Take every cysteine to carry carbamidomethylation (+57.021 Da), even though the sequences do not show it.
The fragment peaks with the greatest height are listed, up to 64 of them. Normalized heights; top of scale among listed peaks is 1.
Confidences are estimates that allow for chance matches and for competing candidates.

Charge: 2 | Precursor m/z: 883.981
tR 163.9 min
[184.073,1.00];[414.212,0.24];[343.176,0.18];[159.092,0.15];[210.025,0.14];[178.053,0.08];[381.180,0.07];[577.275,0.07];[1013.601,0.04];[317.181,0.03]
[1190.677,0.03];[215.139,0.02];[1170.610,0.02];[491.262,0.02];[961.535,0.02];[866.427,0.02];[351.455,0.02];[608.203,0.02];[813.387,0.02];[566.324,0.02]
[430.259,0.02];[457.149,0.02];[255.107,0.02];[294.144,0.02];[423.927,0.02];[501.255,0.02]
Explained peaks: y2 +M[Oxidation]K (294.144), y3 +S (381.180), y10 (1190.677), b2 +[Carbamyl]-LW (343.176), b3 +A (414.212), b4 +Y (577.275), y3-CH4SO (317.181), y9-CH4SO (1013.601), Imm-W (159.092)
First choice: [Carbamyl]-LWAYLTIQQLLSM[Oxidation]K
ID confidence: weak, 40%
Other possibilities: other, weak, 60%
Neutral mass: 1765.947 Da

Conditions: Organism of origin: Salmo salar. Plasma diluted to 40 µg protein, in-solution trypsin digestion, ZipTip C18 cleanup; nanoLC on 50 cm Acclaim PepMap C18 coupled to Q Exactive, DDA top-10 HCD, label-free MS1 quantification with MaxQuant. The sample: material: blood plasma. Digested with trypsin. MS used: Q Exactive.